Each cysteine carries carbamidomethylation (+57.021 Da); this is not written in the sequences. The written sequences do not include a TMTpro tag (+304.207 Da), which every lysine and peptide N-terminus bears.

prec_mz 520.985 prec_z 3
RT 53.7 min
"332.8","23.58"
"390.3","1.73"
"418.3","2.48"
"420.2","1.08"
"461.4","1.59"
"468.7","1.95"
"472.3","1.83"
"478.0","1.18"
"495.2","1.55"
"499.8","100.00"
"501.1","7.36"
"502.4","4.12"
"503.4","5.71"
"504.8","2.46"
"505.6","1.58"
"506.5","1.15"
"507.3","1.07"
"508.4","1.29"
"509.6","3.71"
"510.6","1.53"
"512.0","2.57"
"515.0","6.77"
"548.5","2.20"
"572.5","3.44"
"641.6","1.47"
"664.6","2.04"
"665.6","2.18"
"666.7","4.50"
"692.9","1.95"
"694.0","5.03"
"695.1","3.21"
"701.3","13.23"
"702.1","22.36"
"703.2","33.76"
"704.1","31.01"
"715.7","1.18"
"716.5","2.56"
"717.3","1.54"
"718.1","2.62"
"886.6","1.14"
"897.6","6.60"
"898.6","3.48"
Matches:
* IVHQDGKR 95%
PTMs: only the fixed ones
Intensity explained: 14%
Backbone bonds with an ion: 3 of 7
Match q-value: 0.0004
Protein: Isoform 2 of Dedicator of cytokinesis protein 7 (DOCK7, Q96N67-2)
Species: Homo sapiens
Observed mass: 1559.933 Da
Order not fixed by the main ion series: V2-D5, G6-K7
Annotation: [(332.8, "y3++"), (418.3, "b1"), (572.5, "y7++"), (664.6, "y3"), (694.0, "b7++"), (897.6, "b5"), (898.6, "b5 M+1")]

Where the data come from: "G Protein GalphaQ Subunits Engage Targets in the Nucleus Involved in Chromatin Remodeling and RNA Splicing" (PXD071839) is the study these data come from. Biological source: Homo sapiens. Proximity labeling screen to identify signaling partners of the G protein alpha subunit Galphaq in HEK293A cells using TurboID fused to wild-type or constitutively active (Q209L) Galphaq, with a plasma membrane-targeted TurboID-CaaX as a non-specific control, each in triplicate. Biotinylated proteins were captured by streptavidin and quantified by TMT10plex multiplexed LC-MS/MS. Recorded for this sample: strain: HEK293A; material: cells; extract: streptavidin pulldown of biotinylated proteins; multiplexed conditions: Galphaq(Q209L)-TurboID, Galphaq(wild type)-TurboID, TurboID-CaaX control. enzyme=trypsin. Peptides were fragmented with CID and the spectra were recorded on Orbitrap Fusion. Fragments were measured at unit resolution, so match them within 0.5 m/z.